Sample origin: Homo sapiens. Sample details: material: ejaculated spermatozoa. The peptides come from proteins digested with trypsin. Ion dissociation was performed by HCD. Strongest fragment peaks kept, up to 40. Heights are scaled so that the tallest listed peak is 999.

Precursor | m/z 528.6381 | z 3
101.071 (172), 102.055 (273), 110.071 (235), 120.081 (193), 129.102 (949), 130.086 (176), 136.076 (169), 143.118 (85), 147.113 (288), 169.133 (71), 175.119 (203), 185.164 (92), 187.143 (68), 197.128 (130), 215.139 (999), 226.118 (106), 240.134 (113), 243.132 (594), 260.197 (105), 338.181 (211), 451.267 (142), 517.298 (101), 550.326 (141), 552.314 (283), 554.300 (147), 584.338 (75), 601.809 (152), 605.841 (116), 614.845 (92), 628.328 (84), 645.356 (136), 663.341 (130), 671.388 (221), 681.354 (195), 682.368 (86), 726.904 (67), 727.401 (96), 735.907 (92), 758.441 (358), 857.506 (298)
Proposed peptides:
#1 LEIENKVLQEQLK, 99%
Monoisotopic mass: 1582.8930 Da; Precursor mass error: -0.3 ppm; Explained intensity: 65%; Bond coverage: 10 of 12; Protein: Coiled-coil domain-containing protein 7 (CCDC7, Q96M83); Species: Homo sapiens
Annotated peaks: Q immonium 101.07; E immonium 102.06; y1-H2O 129.10; y1-NH3 130.09; y1 147.11; a2 215.14; b2 243.13; y2 260.20; y4 517.30; y9++ 550.33; y10-H2O++ 605.84; y10++ 614.85; y5-NH3 628.33; y5 645.36; y11++ 671.39; y12-H2O++ 726.90; b6 727.40; y12++ 735.91; y6 758.44; y7 857.51